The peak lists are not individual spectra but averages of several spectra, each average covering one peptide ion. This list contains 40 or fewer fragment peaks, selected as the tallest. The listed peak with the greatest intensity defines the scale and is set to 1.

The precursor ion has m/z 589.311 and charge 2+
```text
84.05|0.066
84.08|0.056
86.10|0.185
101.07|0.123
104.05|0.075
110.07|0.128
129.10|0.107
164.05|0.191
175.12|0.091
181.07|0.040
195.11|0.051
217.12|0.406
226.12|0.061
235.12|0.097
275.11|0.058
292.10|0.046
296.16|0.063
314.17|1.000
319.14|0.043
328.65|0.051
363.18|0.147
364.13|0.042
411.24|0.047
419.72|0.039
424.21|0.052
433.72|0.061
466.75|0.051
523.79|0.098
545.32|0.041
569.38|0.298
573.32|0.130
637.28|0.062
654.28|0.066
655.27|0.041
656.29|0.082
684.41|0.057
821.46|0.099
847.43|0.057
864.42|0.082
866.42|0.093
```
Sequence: MPQHDPALLR (confident, 99%)
Modifications: none
Chemical formula: C51H84N16O14S
Calculated monoisotopic mass: 1176.6074 Da
Matched intensity: 32%
Backbone bonds with an ion: 5 of 9
From protein: Probable phospholipid transport protein YdbH (ydbH, P52645)
Residues: 707-716
Species: Escherichia coli
Order not fixed by the main ion series: P2-Q3, P6-L9
Annotation:
84.05: Imm-Q-NH3
86.10: Imm-L/I
101.07: Imm-Q
104.05: Imm-M
110.07: Imm-H
175.12: y1
363.18: int. PQH
411.24: y7^2+
466.75: y8-NH3^2+
523.79: y9^2+
569.38: y5
684.41: y6
821.46: y7

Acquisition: Source organism: Escherichia coli. Ions fragmented via HCD.